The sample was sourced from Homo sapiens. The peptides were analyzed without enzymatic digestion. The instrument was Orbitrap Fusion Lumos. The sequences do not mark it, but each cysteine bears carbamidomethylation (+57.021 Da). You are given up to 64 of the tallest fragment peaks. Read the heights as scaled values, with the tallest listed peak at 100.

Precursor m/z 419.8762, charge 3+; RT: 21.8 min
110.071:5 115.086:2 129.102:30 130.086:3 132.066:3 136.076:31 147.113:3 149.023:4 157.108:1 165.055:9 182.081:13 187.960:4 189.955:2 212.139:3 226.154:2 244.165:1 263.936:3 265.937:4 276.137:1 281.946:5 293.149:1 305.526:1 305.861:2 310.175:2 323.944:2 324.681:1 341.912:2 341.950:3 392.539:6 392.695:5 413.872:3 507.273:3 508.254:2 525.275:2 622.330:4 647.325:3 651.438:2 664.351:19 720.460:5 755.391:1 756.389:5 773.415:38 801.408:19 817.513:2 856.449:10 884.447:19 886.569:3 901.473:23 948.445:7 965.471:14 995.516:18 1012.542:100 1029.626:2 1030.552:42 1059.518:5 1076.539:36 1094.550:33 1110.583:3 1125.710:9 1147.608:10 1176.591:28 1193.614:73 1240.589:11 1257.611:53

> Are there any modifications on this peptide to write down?
Yes (oxidation on M7).

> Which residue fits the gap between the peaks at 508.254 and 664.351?
The match is arginine (R): gap 156.097, residue mass 156.101.

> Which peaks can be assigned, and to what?
* 110.071 = imm(H)
* 136.076 = imm(Y)
* 182.081 = y(1)
* 293.149 = y(2)-NH3
* 310.175 = y(2)
* 392.695 = b(6)-NH3²⁺
* 413.872 = parent-H2O³⁺
* 508.254 = b(4)
* 647.325 = b(5)-NH3
* 664.351 = b(5)
* 773.415 = a(6)
* 801.408 = b(6)
* 884.447 = b(7)-CH4SO
* 948.445 = b(7)
* 1012.542 = b(8)-CH4SO
* 1059.518 = b(8)-NH3
* 1076.539 = b(8)
* 1257.611 = parent

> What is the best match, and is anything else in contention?
RTYSRHM[Oxidation]KY
ID confidence: secure